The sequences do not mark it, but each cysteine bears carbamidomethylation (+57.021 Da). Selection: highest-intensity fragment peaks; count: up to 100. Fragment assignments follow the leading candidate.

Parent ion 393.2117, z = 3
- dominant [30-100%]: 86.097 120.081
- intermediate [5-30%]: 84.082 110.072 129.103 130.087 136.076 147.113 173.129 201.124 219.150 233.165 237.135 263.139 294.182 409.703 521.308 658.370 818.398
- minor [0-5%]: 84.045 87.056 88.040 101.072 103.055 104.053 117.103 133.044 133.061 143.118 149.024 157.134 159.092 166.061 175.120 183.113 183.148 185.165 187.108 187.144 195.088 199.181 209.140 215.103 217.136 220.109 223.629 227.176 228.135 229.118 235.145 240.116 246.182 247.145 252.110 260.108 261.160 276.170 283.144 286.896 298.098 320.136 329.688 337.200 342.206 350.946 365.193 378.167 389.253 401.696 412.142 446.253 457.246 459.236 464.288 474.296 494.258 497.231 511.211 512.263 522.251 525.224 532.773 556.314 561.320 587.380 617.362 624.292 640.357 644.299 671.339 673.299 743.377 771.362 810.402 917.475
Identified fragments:
147.113 → y1
294.182 → y2
464.288 → y4
521.308 → y5
658.370 → y6
329.688 → y6++
818.398 → y7
409.703 → y7++
917.475 → y8
459.236 → y8++
532.773 → y9++
261.160 → b2
771.362 → b7
129.103 → y1-H2O
130.087 → y1-NH3
276.170 → y2-H2O
389.253 → y3-H2O
233.165 → a2
195.088 → internal-HG
219.150 → internal-FV-CO
228.135 → internal-GGL
247.145 → internal-FV
252.110 → internal-HGG
260.108 → internal-VC
298.098 → internal-CH
365.193 → internal-HGGL
412.142 → internal-CHGG
84.082 → K-NH3 immonium
86.097 → L/I immonium
110.072 → H immonium
120.081 → F immonium
133.044 → C(cam) immonium
Candidate sequences:
- IFVCHGGLFK	confident, 99%
Modifications: only the fixed ones
Elemental formula: C56H84N14O12S
Share of listed intensity explained: 68%
Observed mass: 1176.613 Da
Order not fixed by the main ion series: none

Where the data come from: Digested with trypsin. Dissociation method: HCD.